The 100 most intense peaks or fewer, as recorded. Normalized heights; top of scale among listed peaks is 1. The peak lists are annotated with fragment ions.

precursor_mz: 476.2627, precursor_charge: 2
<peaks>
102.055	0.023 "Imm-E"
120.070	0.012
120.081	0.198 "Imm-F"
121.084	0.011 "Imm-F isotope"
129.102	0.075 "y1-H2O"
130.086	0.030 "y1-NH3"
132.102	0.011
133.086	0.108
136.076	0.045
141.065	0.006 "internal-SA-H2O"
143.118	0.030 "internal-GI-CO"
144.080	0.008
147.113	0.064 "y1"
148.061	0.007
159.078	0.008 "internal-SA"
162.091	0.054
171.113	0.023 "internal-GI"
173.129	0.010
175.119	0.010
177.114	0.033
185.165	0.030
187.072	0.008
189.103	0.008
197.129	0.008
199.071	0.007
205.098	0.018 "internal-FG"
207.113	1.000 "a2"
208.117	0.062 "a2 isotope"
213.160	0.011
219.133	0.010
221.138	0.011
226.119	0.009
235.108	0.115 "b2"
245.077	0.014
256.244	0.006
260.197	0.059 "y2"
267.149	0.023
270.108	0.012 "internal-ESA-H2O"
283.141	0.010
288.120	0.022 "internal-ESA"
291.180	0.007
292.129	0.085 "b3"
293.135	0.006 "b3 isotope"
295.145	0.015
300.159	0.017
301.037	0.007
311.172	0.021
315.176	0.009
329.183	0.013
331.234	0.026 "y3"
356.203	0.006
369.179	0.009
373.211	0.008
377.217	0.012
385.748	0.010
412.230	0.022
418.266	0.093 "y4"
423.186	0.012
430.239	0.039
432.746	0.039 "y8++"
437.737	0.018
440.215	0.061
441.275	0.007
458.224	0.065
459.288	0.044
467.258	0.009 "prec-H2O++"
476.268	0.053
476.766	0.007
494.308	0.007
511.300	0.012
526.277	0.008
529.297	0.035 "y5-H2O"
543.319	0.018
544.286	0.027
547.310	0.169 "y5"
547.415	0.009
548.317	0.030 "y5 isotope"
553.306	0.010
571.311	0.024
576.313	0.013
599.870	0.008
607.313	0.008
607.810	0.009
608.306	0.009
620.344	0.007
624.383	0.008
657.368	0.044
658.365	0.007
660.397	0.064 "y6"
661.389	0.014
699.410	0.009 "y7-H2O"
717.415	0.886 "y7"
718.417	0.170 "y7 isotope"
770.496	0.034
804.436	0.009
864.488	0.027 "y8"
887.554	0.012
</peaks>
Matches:
1. SFGIESALK, very high, 99%
Monoisotopic mass: 950.5073 Da; Mass error: +3.7 ppm; From protein: aldehyde dehydrogenase (NAD(+)) (Celly_1128, F0RFK8); Precursor neutral mass: 950.511 Da; Peptide ends: one end was not made by the enzyme; Stretches of unproven order: none

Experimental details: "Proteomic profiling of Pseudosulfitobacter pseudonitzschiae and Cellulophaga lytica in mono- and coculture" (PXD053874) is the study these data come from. The study covers Cellulophaga lytica and Pseudosulfitobacter pseudonitzschiae. Sample conditions: material: cells from agar colonies; medium: RMAR agar (1.2% agar). For digestion, trypsin was used. Setup: Orbitrap Exploris 480, HCD.